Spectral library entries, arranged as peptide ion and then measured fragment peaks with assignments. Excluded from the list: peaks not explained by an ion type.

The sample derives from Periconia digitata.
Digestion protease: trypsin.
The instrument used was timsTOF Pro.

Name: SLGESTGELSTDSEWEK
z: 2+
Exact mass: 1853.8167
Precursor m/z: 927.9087
[462.240,1] y3 / [575.257,2] b6 / [761.329,4] b8 / [793.335,1] y6 / [874.412,3] b9 /
[894.383,2] y7 / [961.448,1] b10 / [981.406,6] y8 / [1094.495,5] y9 / [1223.554,2] y10 /
[1280.555,3] y11 / [1381.627,1] y12 / [1468.637,2] y13 / [1654.702,8] y15 / [1854.809,100] parent
END
Confidence in the match: secure

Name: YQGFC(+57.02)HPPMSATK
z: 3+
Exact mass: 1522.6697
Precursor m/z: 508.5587
[292.128,5] b2 / [298.096,3] internal-C(+57.02)H / [366.186,5] y7++ / [388.641,5] b6-NH3++ / [493.184,4] internal-QGFC(+57.02) /
[514.727,8] y9++ / [634.314,18] y6 / [656.246,2] b5 / [680.808,20] y12++ / [731.368,38] y7 /
[868.435,7] y8 / [1028.475,5] y9 / [1232.542,100] y11 / [1343.566,52] y12-NH3
END
Confidence in the match: secure

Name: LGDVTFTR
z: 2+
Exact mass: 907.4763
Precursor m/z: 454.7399
[357.211,3] a4 / [385.210,1] b4 / [406.204,1] y3-NH3 / [423.231,6] y3 / [486.247,1] b5 /
[524.279,29] y4 / [605.332,2] y5-H2O / [623.349,24] y5 / [633.319,2] b6 / [738.373,45] y6 /
[777.377,4] y7-H2O / [795.392,100] y7
END
Confidence in the match: secure

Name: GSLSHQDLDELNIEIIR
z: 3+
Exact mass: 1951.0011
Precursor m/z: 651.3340
[288.199,10] y2 / [401.282,11] y3 / [427.256,2] y7-NH3++ / [464.220,3] b5-H2O / [512.314,6] y4-H2O /
[530.324,87] y4 / [598.276,18] b11++ / [610.294,4] b6 / [643.409,59] y5 / [646.788,9] b12-NH3++ /
[702.827,3] b13-H2O++ / [707.306,3] b7-H2O / [711.849,2] b13++ / [725.316,14] b7 / [740.425,22] y6-NH3 /
[757.451,100] y6 / [776.359,4] b14++ / [838.405,27] b8 / [853.515,6] y7-NH3 / [870.536,26] y7 /
[904.475,2] y15++ / [953.427,29] b9 / [982.562,2] y8-NH3 / [1064.456,3] b10-H2O / [1082.467,90] b10 /
[1096.595,2] y9-H2O / [1114.600,2] y9 / [1167.557,21] a11 / [1195.548,4] b11 / [1309.577,62] b12 /
[1405.637,6] b13-NH3 / [1664.801,4] b15 / [1789.927,3] y15-H2O
END
Confidence in the match: secure